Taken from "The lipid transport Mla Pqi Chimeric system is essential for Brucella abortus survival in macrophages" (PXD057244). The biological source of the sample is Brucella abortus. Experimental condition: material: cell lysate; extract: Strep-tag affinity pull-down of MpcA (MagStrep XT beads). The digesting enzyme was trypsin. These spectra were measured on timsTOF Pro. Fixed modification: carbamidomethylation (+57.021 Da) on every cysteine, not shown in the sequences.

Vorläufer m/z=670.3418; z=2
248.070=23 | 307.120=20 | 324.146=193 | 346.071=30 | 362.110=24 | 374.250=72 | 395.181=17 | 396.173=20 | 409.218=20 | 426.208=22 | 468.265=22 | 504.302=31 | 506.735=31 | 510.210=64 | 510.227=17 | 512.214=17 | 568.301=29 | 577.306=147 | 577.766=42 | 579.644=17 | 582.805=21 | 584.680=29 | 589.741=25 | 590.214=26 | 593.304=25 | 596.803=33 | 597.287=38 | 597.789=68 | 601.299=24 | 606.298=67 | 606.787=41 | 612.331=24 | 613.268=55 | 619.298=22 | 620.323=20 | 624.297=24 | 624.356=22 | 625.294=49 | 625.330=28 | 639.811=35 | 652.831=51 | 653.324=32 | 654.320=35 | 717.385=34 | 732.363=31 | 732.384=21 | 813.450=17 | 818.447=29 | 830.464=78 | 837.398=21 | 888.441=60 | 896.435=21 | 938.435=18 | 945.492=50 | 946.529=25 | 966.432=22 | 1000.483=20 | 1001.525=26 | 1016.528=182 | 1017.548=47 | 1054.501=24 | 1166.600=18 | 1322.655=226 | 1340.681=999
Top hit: WHADIVDEARK
Match probability: 99%
PTMs: none; Theoretical neutral mass: 1338.6680 Da; Precursor error: +0.7 ppm; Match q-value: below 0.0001; From protein: 6,7-dimethyl-8-ribityllumazine synthase 2 (ribH2, P61711); Protein positions: 20-30; Measured neutral mass: 1338.669 Da; Stretches of unproven order: V6-D7, A9-R10
Fragment ions: 324.146 = b2, 374.250 = y3, 395.181 = b3, 510.210 = b4, 510.227 = b9-H2O²⁺, 568.301 = y10-H2O²⁺, 577.306 = y10²⁺, 597.287 = b10²⁺, 601.299 = y5-NH3, 717.385 = y6, 813.450 = y7-NH3, 830.464 = y7, 837.398 = b7, 938.435 = a8, 945.492 = y8, 966.432 = b8, 1016.528 = y9